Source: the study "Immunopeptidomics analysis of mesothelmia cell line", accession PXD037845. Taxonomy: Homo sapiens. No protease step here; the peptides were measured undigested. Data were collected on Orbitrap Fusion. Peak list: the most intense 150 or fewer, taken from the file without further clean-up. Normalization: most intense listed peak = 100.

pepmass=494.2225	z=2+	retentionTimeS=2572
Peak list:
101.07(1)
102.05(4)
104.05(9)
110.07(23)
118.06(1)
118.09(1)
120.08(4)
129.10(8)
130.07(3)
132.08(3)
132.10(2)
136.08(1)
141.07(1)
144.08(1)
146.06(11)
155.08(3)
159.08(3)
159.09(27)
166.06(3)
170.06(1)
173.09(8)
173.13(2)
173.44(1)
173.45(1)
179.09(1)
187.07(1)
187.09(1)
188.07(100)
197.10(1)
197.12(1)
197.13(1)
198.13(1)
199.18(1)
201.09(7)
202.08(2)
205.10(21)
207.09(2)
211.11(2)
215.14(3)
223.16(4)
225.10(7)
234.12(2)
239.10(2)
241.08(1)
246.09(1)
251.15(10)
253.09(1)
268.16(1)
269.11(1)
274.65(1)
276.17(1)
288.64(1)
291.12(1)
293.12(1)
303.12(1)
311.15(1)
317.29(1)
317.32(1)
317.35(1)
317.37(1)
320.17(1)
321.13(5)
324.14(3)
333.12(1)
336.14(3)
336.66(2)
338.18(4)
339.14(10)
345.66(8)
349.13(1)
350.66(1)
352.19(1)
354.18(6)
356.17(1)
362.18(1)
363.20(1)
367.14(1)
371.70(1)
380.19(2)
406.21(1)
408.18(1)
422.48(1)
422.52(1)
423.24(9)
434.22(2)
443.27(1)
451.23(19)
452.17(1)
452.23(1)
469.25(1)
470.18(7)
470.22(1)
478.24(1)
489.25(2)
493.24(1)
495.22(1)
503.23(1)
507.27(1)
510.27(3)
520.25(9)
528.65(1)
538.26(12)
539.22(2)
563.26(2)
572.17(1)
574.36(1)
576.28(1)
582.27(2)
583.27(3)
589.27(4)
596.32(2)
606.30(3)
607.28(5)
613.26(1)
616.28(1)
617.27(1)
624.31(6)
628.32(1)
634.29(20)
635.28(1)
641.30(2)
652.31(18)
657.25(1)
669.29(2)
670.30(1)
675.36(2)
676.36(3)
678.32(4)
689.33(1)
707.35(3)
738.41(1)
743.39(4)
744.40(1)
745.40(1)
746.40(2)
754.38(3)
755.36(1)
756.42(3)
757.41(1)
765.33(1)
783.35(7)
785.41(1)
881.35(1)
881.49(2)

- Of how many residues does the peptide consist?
  Peptide length = 8 residues.

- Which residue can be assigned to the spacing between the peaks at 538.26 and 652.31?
  The residue matching the gap of 114.05 is asparagine (N), residue mass 114.04.

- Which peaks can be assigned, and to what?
  immonium E (102.05), immonium M (104.05), immonium H (110.07), immonium W (159.09), a2 (173.09), y1-H2O (187.09), b2 (201.09), y1 (205.10), internal-IHS-H2O (320.17), internal-HSN-H2O (321.13), internal-SNM (333.12), y2 (336.14), internal-IHS (338.18), internal-HSN (339.14), internal-EIH-H2O (362.18), internal-EIH (380.19), a4 (423.24), b4 (451.23), internal-IHSN (452.23), internal-HSNM (470.18), a5 (510.27), b5-H2O (520.25), b5 (538.26), a6 (624.31), b6-H2O (634.29), b6-NH3 (635.28), b6 (652.31), y5-NH3 (657.25), a7 (755.36), b7-H2O (765.33), b7 (783.35)

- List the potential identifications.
  1) AEIHSNMW, confident, 98%